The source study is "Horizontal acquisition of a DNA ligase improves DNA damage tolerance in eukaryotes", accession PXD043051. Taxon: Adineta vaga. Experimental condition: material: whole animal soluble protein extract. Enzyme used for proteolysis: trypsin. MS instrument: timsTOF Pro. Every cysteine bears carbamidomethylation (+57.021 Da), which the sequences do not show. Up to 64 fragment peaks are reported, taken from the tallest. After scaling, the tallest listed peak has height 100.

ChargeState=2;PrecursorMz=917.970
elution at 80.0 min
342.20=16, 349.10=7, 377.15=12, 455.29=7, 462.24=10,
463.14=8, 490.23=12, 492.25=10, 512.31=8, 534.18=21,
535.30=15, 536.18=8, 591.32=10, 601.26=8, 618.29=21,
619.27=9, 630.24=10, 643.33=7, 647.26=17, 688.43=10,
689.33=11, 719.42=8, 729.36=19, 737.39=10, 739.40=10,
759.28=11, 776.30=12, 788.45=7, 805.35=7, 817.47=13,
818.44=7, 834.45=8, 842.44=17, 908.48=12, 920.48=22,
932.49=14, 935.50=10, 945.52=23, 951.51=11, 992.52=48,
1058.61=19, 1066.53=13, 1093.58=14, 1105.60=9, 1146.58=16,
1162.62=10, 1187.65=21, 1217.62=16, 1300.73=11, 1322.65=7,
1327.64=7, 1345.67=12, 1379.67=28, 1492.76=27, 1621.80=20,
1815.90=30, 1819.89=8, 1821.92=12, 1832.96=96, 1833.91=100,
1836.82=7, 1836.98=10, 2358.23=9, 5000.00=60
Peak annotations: y4 (492.25); y5 +V (591.32); y7 +QV (818.44); y8 +N (932.49); y10 +DV (1146.58); y11 +A (1217.62); y12 +Q (1345.67); b3 +FDN (377.15); b4 +L (490.23); b5 +Q (618.29); b6 +A (689.33); b5-NH3 (601.26); a4 (462.24)
Best candidate: FDNLQADVNQVVDVMK
Probability: 90%
Other candidates: none found
Molecular formula: C79H127N21O27S; Intensity explained: 15%; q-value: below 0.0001; Neutral mass: 1833.925 Da